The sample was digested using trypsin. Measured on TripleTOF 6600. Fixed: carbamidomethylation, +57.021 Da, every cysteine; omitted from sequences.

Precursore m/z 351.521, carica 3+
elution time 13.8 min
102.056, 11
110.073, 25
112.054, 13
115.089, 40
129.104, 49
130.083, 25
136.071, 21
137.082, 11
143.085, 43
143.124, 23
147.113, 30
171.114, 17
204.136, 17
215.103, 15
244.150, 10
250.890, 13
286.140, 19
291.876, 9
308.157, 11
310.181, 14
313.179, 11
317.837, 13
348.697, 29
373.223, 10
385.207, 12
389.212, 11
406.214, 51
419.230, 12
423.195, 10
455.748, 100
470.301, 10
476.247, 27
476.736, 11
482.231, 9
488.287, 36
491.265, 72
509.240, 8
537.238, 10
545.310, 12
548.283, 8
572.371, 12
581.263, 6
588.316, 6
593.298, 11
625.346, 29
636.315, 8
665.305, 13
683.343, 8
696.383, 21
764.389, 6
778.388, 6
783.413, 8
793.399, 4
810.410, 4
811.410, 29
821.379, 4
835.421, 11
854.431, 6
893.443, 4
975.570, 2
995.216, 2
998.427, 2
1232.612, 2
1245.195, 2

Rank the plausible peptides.
* AAVDAHVNAGK, high, 99%

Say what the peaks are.
* 455.748 = y9^2
* 491.265 = y10^2
* 406.214 = y8^2
* 129.104 = y1-H2O
* 115.089 = a2
* 488.287 = y5
* 147.113 = y1
* 811.410 = y8
* 348.697 = y7^2
* 625.346 = y6
* 110.073 = Imm-H
* 696.383 = y7
* 286.140 = internal AVD
* 171.114 = internal AV
* 204.136 = y2
* 215.103 = internal VD
* 389.212 = y4
* 313.179 = y6^2
* 778.388 = b8
* 793.399 = y8-H2O
* 893.443 = y9-NH3

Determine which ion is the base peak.
m/z 455.748 represents y9^2, namely the last 9 residues (VDAHVNAGK), charge 2+.

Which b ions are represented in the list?
b8.

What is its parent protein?
Neutral metalloproteinase (D7J84_13735, A0A9W3VB94), residues 341 to 351 (shared; other genes: 16).

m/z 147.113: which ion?
The peak at m/z 147.113 is assigned to y1, which represents the last residue (K), charge 1+.